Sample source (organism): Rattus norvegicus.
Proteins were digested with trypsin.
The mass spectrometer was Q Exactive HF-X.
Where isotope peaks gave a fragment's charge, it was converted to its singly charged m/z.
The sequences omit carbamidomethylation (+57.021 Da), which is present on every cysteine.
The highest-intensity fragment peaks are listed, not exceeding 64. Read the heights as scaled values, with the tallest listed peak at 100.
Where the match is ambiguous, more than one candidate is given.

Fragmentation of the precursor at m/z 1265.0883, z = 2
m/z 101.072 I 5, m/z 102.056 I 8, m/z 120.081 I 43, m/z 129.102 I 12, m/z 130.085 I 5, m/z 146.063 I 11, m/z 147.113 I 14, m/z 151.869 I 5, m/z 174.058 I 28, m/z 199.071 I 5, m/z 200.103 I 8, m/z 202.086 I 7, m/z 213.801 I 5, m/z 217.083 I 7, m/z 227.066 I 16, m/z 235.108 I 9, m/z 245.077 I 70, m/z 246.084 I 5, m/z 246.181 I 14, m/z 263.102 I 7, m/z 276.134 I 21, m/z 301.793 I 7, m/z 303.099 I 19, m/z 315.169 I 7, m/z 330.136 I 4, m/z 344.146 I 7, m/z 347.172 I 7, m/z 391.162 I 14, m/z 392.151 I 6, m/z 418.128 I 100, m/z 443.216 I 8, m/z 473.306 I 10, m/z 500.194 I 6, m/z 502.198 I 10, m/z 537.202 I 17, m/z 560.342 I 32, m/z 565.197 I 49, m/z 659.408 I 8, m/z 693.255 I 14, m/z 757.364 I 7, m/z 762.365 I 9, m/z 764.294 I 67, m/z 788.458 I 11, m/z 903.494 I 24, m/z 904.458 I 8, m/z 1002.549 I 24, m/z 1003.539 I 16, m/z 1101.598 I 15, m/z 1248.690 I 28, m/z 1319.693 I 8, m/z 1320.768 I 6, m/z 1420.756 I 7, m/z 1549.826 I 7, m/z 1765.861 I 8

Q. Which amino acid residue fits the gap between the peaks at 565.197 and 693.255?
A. Measured gap 128.058 versus residue mass 128.059: a match to glutamine (Q).

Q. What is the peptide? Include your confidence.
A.
1) [Acetyl]-MEDFQASEETAFVVDEVSNIVK: 99%

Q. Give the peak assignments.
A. Imm-Q (101.072) | Imm-E (102.056) | Imm-F (120.081) | y1-H2O (129.102) | y1-NH3 (130.085) | a1 (146.063) | y1 (147.113) | b1 (174.058) | int(SE-H2O) (199.071) | int(QA) (200.103) | int(SE) (217.083) | int(ED-H2O) (227.066) | int(DF-CO) (235.108) | int(ED) (245.077) | y2 (246.181) | int(DF) (263.102) | int(FQ) (276.134) | b2 (303.099) | int(SNI) (315.169) | int(VDE) (344.146) | int(FQA) (347.172) | int(DFQ) (391.162) | b3 (418.128) | int(VVDE) (443.216) | y4 (473.306) | a4 (537.202) | y5 (560.342) | b4 (565.197) | y6 (659.408) | b5 (693.255) | b6 (764.294) | y7 (788.458) | y8 (903.494) | y9 (1002.549) | y10 (1101.598) | y11 (1248.690) | y13 (1420.756) | y14 (1549.826) | y16 (1765.861)

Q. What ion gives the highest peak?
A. The peak at m/z 418.128 is assigned to b3, which represents the first 3 residues (MED), charge 1+.

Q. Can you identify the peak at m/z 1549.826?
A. At m/z 1549.826: y14, corresponding to the last 14 residues (ETAFVVDEVSNIVK), charge 1+.

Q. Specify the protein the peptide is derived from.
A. Dynein light chain Tctex-type 1 (Dynlt1, Q9Z336), residues 1 to 22.